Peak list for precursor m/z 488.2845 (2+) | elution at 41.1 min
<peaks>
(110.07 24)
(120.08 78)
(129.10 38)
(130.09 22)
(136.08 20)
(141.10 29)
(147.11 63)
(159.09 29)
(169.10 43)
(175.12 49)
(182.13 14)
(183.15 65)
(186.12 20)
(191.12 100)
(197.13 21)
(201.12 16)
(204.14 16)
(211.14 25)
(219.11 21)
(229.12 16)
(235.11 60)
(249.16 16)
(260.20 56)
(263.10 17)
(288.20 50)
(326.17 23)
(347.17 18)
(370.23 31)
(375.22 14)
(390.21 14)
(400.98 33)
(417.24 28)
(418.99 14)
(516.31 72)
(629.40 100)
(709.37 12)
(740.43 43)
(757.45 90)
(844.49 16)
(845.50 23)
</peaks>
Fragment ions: {"y1 +R": 175.12, "y2 +L": 288.20, "y3 +E": 417.24, "y4 +V": 516.31, "y5 +I": 629.40, "y6 +Q": 757.45, "b2 +AF": 219.11, "b3 +Q": 347.17, "y6-NH3": 740.43, "y6-H2O²⁺": 370.23, "a2": 191.12, "immonium F": 120.08}
Call: AFQIVELR
Conf.: very high
Mods: none
Molecular formula: C45H74N12O12
Monoisotopic mass: 974.5549 Da
Mass error: -0.5 ppm
Intensity explained: 47%
Bond coverage: 6 of 7
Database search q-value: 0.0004
Source protein: Sad1 and UNC84 domain containing 1 (SUN1, A0AAA9TPL0)
Neutral mass: 974.554 Da

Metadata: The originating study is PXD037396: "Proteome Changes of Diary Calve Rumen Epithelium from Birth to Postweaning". Organism(s): Bos taurus. The protease here was trypsin. Spectra were acquired by HCD fragmentation; the instrument was Q Exactive HF.